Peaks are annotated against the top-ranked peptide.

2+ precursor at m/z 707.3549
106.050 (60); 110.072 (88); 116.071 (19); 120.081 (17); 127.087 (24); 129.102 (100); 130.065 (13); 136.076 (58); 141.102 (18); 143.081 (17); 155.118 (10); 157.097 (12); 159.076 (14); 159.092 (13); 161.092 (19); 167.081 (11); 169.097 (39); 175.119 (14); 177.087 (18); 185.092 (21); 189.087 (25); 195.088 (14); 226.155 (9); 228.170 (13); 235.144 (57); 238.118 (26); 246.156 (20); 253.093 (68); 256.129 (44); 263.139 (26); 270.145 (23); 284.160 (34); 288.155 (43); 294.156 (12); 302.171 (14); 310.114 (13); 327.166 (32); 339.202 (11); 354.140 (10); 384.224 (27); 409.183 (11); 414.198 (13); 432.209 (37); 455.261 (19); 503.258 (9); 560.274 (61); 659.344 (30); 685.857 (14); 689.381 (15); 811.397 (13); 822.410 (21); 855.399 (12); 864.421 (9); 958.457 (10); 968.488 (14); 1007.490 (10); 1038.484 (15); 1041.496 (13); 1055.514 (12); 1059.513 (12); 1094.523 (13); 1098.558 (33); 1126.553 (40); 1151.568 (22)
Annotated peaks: 288.155 is y3 +PAT; 1038.484 is y10; 1151.568 is y11 +L; 263.139 is b2 +YV; 968.488 is b8; 1055.514 is b9 +S; 1126.553 is b10 +A; 270.145 is y3-H2O; 235.144 is a2; 1098.558 is a10; 136.076 is immonium Y
Ranked matches:
- YVLTGRYDSAPAT, 75%
Precursor neutral mass: 1412.695 Da

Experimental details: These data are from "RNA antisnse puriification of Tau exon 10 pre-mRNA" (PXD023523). In terms of species, the sample is from Homo sapiens. The digest was prepared with trypsin. Mass spectrometer: Q Exactive HF. Fragmentation method: HCD.